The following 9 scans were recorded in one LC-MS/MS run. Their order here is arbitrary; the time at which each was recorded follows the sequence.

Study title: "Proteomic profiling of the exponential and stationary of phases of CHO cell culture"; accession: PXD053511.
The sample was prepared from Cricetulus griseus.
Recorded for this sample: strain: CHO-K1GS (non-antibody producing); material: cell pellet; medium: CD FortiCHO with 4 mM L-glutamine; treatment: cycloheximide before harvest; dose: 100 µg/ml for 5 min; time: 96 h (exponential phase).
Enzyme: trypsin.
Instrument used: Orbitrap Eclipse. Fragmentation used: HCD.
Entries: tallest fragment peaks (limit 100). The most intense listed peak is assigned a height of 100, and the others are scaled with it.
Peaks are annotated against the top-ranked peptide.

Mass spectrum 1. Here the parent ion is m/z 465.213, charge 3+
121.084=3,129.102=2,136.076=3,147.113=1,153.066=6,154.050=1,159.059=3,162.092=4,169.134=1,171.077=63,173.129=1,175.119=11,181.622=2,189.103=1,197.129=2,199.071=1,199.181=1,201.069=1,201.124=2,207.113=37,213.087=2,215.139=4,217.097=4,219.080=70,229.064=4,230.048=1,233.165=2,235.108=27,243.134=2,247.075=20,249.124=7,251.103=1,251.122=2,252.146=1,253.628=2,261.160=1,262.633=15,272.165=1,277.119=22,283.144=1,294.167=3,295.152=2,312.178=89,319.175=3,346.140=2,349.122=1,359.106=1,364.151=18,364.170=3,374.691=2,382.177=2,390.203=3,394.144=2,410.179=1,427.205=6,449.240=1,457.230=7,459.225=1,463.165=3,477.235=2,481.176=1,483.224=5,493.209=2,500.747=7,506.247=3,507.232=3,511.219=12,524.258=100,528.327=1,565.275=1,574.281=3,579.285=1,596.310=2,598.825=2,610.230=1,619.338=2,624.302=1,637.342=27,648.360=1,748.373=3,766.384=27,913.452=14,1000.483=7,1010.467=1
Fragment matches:
y4	524.258
y2	312.178
a2	219.080
internal FS-CO	207.113
internal FS	235.108
y5	637.342
y6	766.384
internal FE	277.119
b2	247.075
internal SFE	364.151
y4²⁺	262.633
y7	913.452
internal FSFE	511.219
y1	175.119
y8	1000.483
y8²⁺	500.747
y7²⁺	457.230
internal FE-CO	249.124
y3	427.205
b2-H2O	229.064
internal EI-CO	215.139
internal FS-H2O	217.097
y5²⁺	319.175
b4-H2O	463.165
y4-NH3	507.232
y6-H2O	748.373
y4-H2O	506.247
y9²⁺	574.281
internal FEI	390.203
y2-H2O	294.167
internal FSF	382.177
internal SFEI	477.235
b3	394.144
internal SFE-H2O	346.140
y2-NH3	295.152
y6-H2O²⁺	374.691
y5-H2O	619.338
internal EI	243.134
y4-H2O²⁺	253.628
internal PD	213.087
y3-NH3	410.179
b4	481.176
y9-H2O²⁺	565.275
b5-H2O	610.230
Proposed peptides:
- DMFSFEIPDHR (99%)
Retention time: 77.5 min

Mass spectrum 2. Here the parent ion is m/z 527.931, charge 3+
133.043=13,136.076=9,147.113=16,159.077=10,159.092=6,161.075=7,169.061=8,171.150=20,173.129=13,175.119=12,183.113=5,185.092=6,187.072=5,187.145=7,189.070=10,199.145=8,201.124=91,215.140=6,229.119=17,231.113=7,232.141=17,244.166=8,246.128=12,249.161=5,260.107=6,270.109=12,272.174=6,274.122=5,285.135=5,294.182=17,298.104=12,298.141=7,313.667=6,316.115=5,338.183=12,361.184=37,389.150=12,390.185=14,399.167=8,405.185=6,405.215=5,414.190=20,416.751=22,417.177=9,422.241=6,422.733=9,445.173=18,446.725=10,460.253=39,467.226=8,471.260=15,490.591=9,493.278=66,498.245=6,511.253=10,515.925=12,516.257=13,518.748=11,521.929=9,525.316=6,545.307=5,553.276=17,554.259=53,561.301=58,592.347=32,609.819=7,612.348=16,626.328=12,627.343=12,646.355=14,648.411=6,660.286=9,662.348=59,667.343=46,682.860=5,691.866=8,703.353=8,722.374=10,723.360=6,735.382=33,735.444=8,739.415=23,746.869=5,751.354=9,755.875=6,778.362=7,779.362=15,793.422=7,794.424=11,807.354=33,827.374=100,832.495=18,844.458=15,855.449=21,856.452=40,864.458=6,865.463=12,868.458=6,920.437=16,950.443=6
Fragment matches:
y6	662.348
y5	561.301
y4	460.253
y3	361.184
b7	807.354
y2	232.141
b8	920.437
a7	779.362
y1	175.119
b3-H2O	270.109
b2	159.077
b6	660.286
p-H2O³⁺	521.929
y12-H2O²⁺	703.353
y13²⁺	755.875
y13-H2O²⁺	746.869
Proposed peptides:
- ASEEKDFLTTVEGR (99%)
Probable co-eluting peptide: EGEFVAQFK [z=2] - y1 147.113, b2 187.072, y2 294.182, b3 316.115, y3 422.241, y4 493.278, y5 592.347, y6 739.415, y7 868.458
Retention time: 52.9 min

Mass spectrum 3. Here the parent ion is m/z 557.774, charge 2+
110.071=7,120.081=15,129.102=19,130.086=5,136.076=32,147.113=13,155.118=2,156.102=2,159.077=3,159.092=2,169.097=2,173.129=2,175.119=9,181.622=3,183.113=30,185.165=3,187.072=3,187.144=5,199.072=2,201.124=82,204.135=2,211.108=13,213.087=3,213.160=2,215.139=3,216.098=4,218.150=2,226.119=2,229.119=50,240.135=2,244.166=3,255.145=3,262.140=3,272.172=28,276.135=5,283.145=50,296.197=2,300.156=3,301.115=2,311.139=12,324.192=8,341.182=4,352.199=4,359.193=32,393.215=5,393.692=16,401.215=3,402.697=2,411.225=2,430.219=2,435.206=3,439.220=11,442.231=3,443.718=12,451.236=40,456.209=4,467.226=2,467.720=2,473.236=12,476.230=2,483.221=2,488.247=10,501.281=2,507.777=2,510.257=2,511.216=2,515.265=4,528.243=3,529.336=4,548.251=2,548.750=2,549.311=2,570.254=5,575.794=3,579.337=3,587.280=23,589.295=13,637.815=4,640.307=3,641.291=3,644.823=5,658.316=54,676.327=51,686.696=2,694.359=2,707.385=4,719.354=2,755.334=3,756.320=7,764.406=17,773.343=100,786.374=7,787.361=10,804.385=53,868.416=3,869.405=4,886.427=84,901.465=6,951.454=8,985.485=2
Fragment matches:
y7	773.343
y8	886.427
a2	201.124
y6	658.316
b2	229.119
y3	359.193
y5	587.280
y1-H2O	129.102
b2-H2O	211.108
y1	147.113
y8²⁺	443.718
y4	473.236
b4-H2O	439.220
b3-H2O	324.192
y7-NH3	756.320
y1-NH3	130.086
y5-NH3	570.254
y8-NH3	869.405
y4-NH3	456.209
y3-H2O	341.182
y7-H2O	755.334
y2	262.140
internal DA	187.072
internal DA-CO	159.077
internal PD	213.087
y8-H2O	868.416
y8-NH3²⁺	435.206
internal VL-CO	185.165
y6-NH3	641.291
internal LDA	300.156
y6-H2O	640.307
b5-H2O	510.257
internal VL	213.160
internal DAN	301.115
Proposed peptides:
- EVLDANNPDK (99%)
Retention time: 25.4 min

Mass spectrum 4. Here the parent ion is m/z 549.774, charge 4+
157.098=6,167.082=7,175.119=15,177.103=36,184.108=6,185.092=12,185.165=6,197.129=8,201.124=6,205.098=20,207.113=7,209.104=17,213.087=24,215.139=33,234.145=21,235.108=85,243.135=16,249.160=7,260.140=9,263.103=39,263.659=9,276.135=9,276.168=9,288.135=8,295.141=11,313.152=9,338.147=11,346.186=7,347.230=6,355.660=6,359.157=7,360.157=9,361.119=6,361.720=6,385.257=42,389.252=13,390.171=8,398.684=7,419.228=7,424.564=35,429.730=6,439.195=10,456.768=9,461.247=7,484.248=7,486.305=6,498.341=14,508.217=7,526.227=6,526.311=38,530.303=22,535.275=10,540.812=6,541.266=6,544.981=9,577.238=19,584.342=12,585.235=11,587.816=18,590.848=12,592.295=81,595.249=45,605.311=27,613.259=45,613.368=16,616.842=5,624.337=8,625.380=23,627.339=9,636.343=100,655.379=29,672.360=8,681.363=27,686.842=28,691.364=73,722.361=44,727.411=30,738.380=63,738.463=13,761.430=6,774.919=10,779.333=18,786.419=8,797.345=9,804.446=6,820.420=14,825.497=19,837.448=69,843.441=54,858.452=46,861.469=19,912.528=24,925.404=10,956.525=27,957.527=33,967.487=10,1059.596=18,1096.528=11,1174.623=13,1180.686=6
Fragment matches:
y11²⁺	636.343
y12-H2O²⁺	691.364
b6-H2O	595.249
b6	613.259
y4	526.311
y11³⁺	424.564
y8	912.528
y5	625.380
y9²⁺	530.303
y7	825.497
y9	1059.596
y10²⁺	587.816
b8-H2O	779.333
b2	209.104
y1	175.119
y3	389.252
y10	1174.623
y6	738.463
b3	338.147
internal PSQ-H2O	295.141
b9	925.404
b4	439.195
y8²⁺	456.768
y2	276.168
internal PSQ	313.152
y11-H2O²⁺	627.339
internal PDF	360.157
b8	797.345
y4²⁺	263.659
b8-H2O²⁺	390.171
b5-H2O	508.217
internal SSPS	359.157
b5	526.227
b7²⁺	355.660
Proposed peptides:
- AHETSSPSQPDFSSLVHLTR (99%)
Probable co-eluting peptide: KADIGVAMGIVGSDVSK [z=3] - y2 234.145, y5 535.275, b6 584.342, y6 592.295, b7 655.379, b8 786.419, y8 804.446, b9 843.441, y9 861.469, b10 956.525
Retention time: 61.1 min

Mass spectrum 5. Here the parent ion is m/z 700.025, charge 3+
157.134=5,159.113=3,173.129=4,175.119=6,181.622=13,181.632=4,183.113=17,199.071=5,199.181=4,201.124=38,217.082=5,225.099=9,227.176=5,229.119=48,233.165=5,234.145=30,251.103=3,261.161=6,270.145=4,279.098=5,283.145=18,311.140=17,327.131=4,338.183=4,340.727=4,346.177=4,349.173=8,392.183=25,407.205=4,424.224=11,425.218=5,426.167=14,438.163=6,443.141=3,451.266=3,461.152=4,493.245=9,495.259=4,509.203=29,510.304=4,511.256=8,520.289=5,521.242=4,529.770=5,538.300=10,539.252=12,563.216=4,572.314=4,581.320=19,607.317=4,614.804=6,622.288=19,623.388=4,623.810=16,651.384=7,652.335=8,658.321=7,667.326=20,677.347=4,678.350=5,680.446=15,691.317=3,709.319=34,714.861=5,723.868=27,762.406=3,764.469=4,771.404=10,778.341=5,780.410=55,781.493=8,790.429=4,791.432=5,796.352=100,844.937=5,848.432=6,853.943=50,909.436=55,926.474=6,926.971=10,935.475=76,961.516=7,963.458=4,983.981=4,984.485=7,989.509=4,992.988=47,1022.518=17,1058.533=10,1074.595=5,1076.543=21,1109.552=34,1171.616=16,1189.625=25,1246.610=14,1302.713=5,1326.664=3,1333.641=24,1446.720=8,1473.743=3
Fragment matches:
y7	796.352
y16²⁺	935.475
y8	909.436
y14²⁺	780.410
y15²⁺	853.943
b2	229.119
y17²⁺	992.988
a2	201.124
y6	709.319
y10	1109.552
y2	234.145
y4	509.203
y13²⁺	723.868
b10	1189.625
b3	392.183
y12	1333.641
b9	1076.543
y12²⁺	667.326
y5	622.288
internal YF-CO	283.145
internal YF	311.140
y9	1022.518
y11²⁺	623.810
b10-H2O	1171.616
y11	1246.610
internal DYF	426.167
b4	539.252
internal YFL	424.224
y16-NH3²⁺	926.971
y14-H2O²⁺	771.404
b9-H2O	1058.533
internal SH	225.099
y3	349.173
b5	652.335
y13	1446.720
a4	511.256
a8	961.516
y17-NH3²⁺	984.485
y12-H2O²⁺	658.321
y11-H2O²⁺	614.804
internal FL	261.161
y16-H2O²⁺	926.474
y13-H2O²⁺	714.861
y7-H2O	778.341
b11	1302.713
internal LSHS	425.218
internal LL	227.176
internal DY	279.098
internal FL-CO	233.165
b9-H2O²⁺	529.770
y15-H2O²⁺	844.937
internal LSH	338.183
b8	989.509
b8²⁺	495.259
internal LL-CO	199.181
b4-H2O	521.242
y17-H2O²⁺	983.981
internal LLSH	451.266
internal DY-CO	251.103
Proposed peptides:
- LDYFLLSHSLLSSLC[+57.0215]DSK (99%)
Retention time: 104.4 min

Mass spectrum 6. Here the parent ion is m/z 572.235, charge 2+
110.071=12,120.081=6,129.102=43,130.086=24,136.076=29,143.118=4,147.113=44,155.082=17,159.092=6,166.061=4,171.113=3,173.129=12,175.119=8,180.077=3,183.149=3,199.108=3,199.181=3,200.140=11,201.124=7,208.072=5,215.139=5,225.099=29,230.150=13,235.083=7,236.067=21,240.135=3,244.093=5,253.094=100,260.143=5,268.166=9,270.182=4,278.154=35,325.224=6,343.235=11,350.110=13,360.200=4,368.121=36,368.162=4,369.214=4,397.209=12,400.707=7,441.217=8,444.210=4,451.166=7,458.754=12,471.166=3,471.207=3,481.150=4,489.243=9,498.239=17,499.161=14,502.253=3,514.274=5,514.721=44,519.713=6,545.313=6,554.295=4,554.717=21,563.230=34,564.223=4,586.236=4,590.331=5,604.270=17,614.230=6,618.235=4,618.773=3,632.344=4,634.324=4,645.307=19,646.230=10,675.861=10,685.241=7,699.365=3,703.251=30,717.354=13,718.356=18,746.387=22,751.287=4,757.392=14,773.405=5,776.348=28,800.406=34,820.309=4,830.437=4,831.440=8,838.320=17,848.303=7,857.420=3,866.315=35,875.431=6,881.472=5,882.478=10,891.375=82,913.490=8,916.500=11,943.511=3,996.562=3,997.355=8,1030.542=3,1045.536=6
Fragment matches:
b2	253.094
y7	891.375
y1	147.113
y8²⁺	514.721
y1-H2O	129.102
b3	368.121
y2	278.154
b7	866.315
p-H2O²⁺	563.230
b6	703.251
imm Y	136.076
a2	225.099
y6	776.348
y1-NH3	130.086
y5	645.307
y4	498.239
a7	838.320
b4	499.161
b3-H2O	350.110
imm H	110.071
b5	646.230
y3	441.217
b8	997.355
b2-H2O	235.083
internal DMFG	451.166
b7-H2O	848.303
b6-H2O	685.241
imm F	120.081
y2-H2O	260.143
a5	618.235
b4-H2O	481.150
internal FGY	368.162
a4	471.166
Proposed peptides:
- DHDMFGYMK (99%)
Probable co-eluting peptide: DQTKPTPLILDEQGR [z=3] - y1 175.119, b2 244.093, y3 360.200, y4 489.243, y5 604.270, y6 717.354, y7 830.437, b8 881.472
Retention time: 50.0 min

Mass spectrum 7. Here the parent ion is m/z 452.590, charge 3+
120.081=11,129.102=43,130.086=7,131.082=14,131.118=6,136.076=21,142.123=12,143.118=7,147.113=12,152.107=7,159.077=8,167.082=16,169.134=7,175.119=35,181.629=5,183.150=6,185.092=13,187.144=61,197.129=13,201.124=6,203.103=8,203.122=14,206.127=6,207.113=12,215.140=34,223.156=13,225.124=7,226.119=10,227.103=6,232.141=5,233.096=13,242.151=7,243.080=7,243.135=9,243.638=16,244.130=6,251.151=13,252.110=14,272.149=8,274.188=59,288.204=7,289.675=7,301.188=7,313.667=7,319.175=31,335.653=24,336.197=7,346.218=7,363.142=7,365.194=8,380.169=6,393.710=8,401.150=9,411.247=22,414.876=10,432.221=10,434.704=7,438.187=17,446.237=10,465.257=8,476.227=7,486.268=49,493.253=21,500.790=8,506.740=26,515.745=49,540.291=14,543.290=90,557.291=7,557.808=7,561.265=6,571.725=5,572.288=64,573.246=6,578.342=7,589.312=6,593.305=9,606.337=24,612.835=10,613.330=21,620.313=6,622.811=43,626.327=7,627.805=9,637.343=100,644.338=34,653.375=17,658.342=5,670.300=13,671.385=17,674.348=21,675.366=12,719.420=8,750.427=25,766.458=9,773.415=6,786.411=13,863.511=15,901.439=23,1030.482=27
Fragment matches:
y5	637.343
y2	274.188
y1	175.119
y5²⁺	319.175
y6	750.427
b5	606.337
y3	411.247
b4	493.253
y10-NH3²⁺	613.330
y7	863.511
y4	540.291
y10-H2O²⁺	612.835
b6	719.420
a4	465.257
internal NHL	365.194
y8²⁺	500.790
b2	242.151
b4-NH3	476.227
a5	578.342
b2-NH3	225.124
y9²⁺	557.808
y3²⁺	206.127
b5-NH3	589.312
y5-NH3	620.313
internal QNH	380.169
Proposed peptides:
- IQNHLLPEHVR (99%)
Probable co-eluting peptide: LTIEDDKPAAER [z=3] - b2 215.140, y4 446.237, y5 543.290, y6 671.385, y7 786.411, y8 901.439, y9 1030.482
Retention time: 27.9 min

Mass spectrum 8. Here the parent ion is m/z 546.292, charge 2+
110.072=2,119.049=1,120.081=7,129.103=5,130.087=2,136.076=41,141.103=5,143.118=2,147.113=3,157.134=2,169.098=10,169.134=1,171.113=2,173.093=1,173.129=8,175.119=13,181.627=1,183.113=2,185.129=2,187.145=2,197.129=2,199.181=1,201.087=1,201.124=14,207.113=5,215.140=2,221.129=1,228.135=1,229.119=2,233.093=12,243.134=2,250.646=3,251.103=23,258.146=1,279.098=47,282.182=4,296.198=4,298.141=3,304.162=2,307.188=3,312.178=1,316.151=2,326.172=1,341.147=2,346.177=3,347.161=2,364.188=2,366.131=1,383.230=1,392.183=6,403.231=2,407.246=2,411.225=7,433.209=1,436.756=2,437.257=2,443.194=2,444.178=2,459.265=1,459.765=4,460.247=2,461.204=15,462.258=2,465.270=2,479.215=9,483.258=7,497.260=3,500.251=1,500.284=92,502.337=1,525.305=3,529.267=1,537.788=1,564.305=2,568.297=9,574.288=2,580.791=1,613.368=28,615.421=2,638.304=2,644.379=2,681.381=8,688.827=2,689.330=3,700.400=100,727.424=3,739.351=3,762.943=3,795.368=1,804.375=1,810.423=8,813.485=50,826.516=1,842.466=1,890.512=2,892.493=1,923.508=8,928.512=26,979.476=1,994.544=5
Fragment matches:
y6	700.400
y4	500.284
y7	813.485
b2	279.098
imm Y	136.076
y5	613.368
y8	928.512
a2	251.103
b4-H2O	461.204
internal IS	201.124
y1	175.119
b4	479.215
internal IS-CO	173.129
y4-NH3	483.258
b3	392.183
internal DIS-H2O	298.141
y4²⁺	250.646
y5²⁺	307.188
internal DI	229.119
internal DIS	316.151
internal IS-H2O	183.113
a3	364.188
internal PV	197.129
y3	403.231
y2	304.162
b5-H2O	574.288
y7²⁺	407.246
internal PV-CO	169.134
internal PVE	326.172
Proposed peptides:
- YDISLPVER (99%)
Retention time: 64.3 min

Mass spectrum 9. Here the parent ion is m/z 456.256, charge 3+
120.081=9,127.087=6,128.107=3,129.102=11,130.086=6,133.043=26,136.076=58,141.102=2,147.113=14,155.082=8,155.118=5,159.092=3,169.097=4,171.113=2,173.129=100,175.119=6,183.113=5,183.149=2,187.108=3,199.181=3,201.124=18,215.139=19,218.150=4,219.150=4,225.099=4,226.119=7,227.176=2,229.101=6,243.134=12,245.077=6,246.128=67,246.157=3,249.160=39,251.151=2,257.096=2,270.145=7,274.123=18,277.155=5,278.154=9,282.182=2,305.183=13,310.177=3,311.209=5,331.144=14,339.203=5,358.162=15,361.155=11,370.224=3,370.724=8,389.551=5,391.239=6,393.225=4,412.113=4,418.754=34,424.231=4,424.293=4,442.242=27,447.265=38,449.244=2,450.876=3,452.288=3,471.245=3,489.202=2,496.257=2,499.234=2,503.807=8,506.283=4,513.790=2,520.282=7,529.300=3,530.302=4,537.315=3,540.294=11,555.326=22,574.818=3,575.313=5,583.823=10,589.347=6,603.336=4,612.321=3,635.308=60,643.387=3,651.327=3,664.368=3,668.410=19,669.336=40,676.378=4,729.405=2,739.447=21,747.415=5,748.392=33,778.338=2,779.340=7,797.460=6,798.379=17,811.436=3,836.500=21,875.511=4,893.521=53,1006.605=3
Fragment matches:
a2	173.129
y9	893.521
y9²⁺	447.265
y8²⁺	418.754
y4	442.242
imm C(cam)	133.043
y5	555.326
y8	836.500
y7	739.447
y6	668.410
b2	201.124
internal C[+57.0215]LG	331.144
y1	147.113
y3	305.183
b3	361.155
y1-H2O	129.102
y11²⁺	583.823
y10²⁺	503.807
internal GPA	226.119
y1-NH3	130.086
b11²⁺	575.313
b2-H2O	183.113
internal LGPA	339.203
y11³⁺	389.551
y2	218.150
y4-H2O	424.231
y9-H2O	875.511
y10	1006.605
y11-H2O²⁺	574.818
y7²⁺	370.224
y5-H2O	537.315
internal PAL	282.182
Proposed peptides:
- SLC[+57.0215]LGPALIHSAK (99%)
Probable co-eluting peptide: YLDELMK [z=2] - b2 277.155, y2 278.154, y3 391.239, y4 520.282, y5 635.308, y6 748.392
Retention time: 54.8 min